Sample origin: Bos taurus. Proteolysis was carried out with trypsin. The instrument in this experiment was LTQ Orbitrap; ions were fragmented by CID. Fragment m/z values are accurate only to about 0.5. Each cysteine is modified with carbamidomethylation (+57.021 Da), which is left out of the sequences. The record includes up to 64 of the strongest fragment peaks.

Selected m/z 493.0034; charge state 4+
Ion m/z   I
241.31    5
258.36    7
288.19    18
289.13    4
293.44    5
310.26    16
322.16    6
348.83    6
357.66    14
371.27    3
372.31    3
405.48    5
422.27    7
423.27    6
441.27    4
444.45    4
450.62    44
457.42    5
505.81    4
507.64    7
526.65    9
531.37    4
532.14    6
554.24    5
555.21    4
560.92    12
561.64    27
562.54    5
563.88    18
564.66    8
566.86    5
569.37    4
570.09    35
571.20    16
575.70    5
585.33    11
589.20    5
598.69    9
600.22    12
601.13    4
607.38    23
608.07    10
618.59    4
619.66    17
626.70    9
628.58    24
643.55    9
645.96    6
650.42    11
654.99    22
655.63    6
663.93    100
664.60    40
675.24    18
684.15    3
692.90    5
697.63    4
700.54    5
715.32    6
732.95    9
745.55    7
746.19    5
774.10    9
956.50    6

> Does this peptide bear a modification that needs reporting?
No reportable modification.

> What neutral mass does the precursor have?
By the relation M = (m/z − 1.00728) × 4, M is 1967.984 Da.

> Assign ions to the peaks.
b2: 258.36
y2: 310.26
b6++: 357.66
y9++: 563.88
b5: 585.33
b10-H2O++ or b10-NH3++: 598.69
b10++: 607.38
y10-H2O++: 619.66
y10++: 628.58
y5: 643.55
b11-H2O++: 654.99
b11++: 663.93
y11++: 692.90
b12++: 745.55
b13++: 774.10
b8: 956.50

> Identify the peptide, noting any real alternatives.
1. TRPDDEELKELYGLYK (0.99)

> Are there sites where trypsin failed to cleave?
The chain stayed uncut after K9, which makes 1.

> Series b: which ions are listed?
b2, b5, b6, b8, b10, b11, b12 and b13.

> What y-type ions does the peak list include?
y2, y5, y9, y10 and y11.